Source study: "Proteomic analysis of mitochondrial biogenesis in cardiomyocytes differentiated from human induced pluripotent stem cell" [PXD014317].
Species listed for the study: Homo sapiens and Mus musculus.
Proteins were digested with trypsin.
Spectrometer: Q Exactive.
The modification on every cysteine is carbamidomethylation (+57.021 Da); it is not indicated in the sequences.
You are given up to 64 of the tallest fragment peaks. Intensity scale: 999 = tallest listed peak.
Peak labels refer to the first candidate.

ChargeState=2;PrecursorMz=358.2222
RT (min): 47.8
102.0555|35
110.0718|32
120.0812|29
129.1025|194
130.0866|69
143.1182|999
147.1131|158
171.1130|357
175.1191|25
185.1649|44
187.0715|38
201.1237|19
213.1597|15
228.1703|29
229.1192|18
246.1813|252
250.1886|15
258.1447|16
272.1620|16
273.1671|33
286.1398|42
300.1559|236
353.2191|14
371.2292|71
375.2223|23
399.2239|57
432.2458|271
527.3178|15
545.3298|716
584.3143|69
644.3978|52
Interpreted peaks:
147.1131 y1
246.1813 y2
375.2223 y3
432.2458 y4
545.3298 y5
273.1671 y5++
644.3978 y6
171.1130 b2
129.1025 y1-H2O
130.0866 y1-NH3
228.1703 y2-H2O
527.3178 y5-H2O
143.1182 a2
185.1649 internal VL-CO
187.0715 internal GE
201.1237 internal EV-CO
213.1597 internal VL
229.1192 internal EV
286.1398 internal GEV
300.1559 internal LGE
399.2239 internal VLGE
102.0555 imm. E
First choice: AVLGEVK [high]
Modifications: none
Monoisotopic mass: 714.4276 Da
Bond coverage: 6 of 6
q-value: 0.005
Source protein: Elongation factor 1-gamma (EEF1G, P26641)
Residues: 202-208